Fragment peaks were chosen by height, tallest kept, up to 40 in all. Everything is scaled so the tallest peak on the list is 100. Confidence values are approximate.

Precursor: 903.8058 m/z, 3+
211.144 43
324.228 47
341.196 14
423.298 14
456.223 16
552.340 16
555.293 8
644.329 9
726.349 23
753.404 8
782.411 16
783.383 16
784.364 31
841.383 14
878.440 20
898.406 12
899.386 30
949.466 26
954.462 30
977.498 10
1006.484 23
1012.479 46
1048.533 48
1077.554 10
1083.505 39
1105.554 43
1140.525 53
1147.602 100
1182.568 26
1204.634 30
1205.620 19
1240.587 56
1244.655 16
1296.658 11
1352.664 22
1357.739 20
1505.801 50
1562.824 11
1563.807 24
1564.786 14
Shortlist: not identified

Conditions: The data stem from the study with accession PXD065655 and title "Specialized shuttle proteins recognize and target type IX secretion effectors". Sample from Flavobacterium johnsoniae. Experimental condition: strain: CJ1827 (streptomycin-resistant derivative of ATCC 17061); material: cell lysate; medium: Casitone Yeast Extract (CYE); extract: anti-GFP co-immunoprecipitation after DSSO cross-linking. Digestion was done with trypsin. Instrument | Q Exactive Plus. Processing: isotope clusters collapsed and converted to charge 1; other peaks left as measured.